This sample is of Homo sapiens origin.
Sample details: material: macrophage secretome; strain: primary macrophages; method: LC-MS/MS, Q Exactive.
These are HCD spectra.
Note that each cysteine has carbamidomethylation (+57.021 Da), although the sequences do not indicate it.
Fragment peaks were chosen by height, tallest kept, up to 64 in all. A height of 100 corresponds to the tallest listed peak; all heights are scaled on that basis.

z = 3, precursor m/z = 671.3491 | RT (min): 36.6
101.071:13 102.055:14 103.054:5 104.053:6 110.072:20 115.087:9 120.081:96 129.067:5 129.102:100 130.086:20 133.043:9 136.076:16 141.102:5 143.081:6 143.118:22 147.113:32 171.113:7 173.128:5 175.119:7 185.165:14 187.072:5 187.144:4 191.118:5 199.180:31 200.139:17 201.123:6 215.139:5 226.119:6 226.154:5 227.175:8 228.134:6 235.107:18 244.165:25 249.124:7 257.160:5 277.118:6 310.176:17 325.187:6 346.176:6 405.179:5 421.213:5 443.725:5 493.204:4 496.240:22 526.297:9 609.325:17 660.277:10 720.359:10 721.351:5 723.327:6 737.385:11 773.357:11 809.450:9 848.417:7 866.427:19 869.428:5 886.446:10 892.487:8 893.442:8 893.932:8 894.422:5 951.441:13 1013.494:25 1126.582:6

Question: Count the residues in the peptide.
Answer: A total of 16 residues.

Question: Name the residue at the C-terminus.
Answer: K, that is, lysine.

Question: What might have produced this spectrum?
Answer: LIKQNCELFEQLGEYK
Est. probability: 99%

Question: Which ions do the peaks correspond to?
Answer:
* 101.071 = imm. Q
* 102.055 = imm. E
* 120.081 = imm. F
* 129.102 = y1-H2O
* 130.086 = y1-NH3
* 133.043 = imm. C(cam)
* 136.076 = imm. Y
* 143.118 = int LG-CO
* 147.113 = y1
* 171.113 = int LG
* 187.072 = int GE
* 199.180 = a2
* 227.175 = b2
* 249.124 = int FE-CO
* 257.160 = int KQ
* 277.118 = int FE
* 310.176 = y2
* 405.179 = int FEQ
* 421.213 = y3-H2O
* 443.725 = b7++
* 496.240 = y4
* 609.325 = y5
* 720.359 = y6-NH3
* 737.385 = y6
* 848.417 = y7-H2O
* 866.427 = y7
* 886.446 = b7
* 1013.494 = y8
* 1126.582 = y9

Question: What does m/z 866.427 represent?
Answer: Ion y7 is the peak at m/z 866.427: the last 7 residues (EQLGEYK), charge 1+.

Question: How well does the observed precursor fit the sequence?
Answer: The deviation from the calculated m/z of 671.3434 is +8.4 ppm.

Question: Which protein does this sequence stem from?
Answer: Albumin (ALB, P02768), residues 411 to 426.